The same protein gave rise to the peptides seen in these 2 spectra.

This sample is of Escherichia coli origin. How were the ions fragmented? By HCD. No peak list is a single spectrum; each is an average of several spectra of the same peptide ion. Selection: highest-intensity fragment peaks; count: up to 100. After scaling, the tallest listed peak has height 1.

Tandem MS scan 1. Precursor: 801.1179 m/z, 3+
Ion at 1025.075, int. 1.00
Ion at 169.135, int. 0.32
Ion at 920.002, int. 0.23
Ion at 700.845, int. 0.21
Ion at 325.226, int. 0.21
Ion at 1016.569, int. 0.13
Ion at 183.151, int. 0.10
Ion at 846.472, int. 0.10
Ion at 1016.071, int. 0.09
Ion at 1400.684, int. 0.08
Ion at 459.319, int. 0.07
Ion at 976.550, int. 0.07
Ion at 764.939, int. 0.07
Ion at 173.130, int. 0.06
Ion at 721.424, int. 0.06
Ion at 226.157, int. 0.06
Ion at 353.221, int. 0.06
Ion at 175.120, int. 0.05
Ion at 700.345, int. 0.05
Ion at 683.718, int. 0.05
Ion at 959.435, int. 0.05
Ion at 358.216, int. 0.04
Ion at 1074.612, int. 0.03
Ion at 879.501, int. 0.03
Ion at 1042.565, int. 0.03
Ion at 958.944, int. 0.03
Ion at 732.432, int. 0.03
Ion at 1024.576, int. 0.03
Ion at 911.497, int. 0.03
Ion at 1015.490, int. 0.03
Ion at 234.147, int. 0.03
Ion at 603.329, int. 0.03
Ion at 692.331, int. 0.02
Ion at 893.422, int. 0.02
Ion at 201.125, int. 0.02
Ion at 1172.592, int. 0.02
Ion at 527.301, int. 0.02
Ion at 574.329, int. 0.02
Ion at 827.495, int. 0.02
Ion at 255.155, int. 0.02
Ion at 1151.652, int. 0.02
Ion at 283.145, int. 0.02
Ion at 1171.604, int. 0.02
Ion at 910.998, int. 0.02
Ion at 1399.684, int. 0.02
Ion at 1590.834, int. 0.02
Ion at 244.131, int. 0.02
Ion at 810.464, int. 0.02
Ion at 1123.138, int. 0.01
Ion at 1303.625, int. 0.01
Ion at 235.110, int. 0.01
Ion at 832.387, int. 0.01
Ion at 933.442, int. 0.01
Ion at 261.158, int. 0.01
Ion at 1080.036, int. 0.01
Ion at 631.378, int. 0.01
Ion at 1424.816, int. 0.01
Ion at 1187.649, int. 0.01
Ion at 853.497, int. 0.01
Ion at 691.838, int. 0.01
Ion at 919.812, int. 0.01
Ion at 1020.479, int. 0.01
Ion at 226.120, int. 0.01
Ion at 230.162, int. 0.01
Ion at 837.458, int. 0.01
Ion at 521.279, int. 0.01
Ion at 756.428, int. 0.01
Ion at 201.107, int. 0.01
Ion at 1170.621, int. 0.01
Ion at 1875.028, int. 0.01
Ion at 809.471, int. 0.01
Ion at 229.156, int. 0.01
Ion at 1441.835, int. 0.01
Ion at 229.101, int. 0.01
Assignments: 1025.075 y17²⁺, 920.002 y15²⁺, 325.226 a4, 1016.569 y17-NH3²⁺, 846.472 y14²⁺, 1016.071 y17-H2O²⁺, 459.319 y3, 976.550 y16²⁺, 764.939 y13²⁺, 721.424 y12²⁺, 226.157 a3, 353.221 b4, 175.120 y1, 358.216 internal PIF, 1074.612 y18²⁺, 911.497 y15-NH3²⁺, 827.495 y7, 1151.652 y20²⁺, 910.998 y15-H2O²⁺, 244.131 internal DK, 810.464 y7-NH3, 1123.138 y19²⁺, 261.158 internal IF, 1424.816 y12-NH3, 230.162 y3²⁺, 837.458 y14-H2O²⁺, 521.279 internal PIFY, 756.428 y13-NH3²⁺, 1441.835 y12
Best candidate: VGPVPIFYSPYLQLPVGDKRR [99%]

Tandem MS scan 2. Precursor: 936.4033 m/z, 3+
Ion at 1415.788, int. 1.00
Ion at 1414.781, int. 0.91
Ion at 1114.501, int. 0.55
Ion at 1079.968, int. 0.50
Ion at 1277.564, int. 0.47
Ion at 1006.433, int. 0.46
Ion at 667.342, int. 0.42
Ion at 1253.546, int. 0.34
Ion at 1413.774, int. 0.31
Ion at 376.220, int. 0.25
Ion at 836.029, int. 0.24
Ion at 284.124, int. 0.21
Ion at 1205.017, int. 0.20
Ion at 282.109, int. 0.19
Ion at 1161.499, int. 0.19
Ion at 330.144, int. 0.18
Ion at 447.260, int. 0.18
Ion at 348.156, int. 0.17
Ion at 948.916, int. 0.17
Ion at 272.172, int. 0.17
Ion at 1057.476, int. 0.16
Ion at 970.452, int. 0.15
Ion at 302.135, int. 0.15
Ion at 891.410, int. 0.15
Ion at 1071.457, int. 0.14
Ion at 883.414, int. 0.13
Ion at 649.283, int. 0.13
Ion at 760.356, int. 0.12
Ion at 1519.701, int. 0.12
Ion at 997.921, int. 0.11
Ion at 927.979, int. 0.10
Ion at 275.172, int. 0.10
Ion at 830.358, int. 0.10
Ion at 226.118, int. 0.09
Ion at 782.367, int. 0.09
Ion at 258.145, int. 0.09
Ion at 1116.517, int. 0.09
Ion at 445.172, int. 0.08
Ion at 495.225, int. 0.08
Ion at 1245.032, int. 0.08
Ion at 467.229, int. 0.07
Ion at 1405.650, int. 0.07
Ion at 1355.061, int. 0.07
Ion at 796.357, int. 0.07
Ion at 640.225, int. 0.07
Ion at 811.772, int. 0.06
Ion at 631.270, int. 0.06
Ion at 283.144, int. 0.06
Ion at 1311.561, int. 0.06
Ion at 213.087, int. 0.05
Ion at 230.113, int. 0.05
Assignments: 1114.501 y11, 1079.968 y19²⁺, 1277.564 y12, 1006.433 y18²⁺, 667.342 y6, 1253.546 y22²⁺, 376.220 y3, 836.029 y22³⁺, 284.124 b3-H2O, 1205.017 y21²⁺, 1161.499 y20²⁺, 330.144 internal PSY-H2O, 447.260 y4, 348.156 internal PSY, 948.916 y17²⁺, 1057.476 y10, 970.452 y9, 302.135 b3, 891.410 y16²⁺, 1071.457 y19-NH3²⁺, 883.414 y8, 649.283 b6, 760.356 y14²⁺, 1519.701 y14, 997.921 y18-NH3²⁺, 275.172 y2, 782.367 y7, 258.145 y2-NH3, 495.225 internal PSYF, 1245.032 y22-NH3²⁺, 1405.650 y13, 796.357 b7, 631.270 b6-H2O, 213.087 internal DP, 230.113 internal TQ
Best candidate: VSDPSYFN[Deamidated]DFDNKYGSSTDGYATQK [99%]

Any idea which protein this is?
LPS-assembly protein LptD (lptD, P31554).

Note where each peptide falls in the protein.
VGPVPIFYSPYLQLPVGDKRR (205-225), VSDPSYFNDFDNKYGSSTDGYATQK (334-358).

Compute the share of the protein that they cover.
They account for 46 of the protein's 784 residues (6%).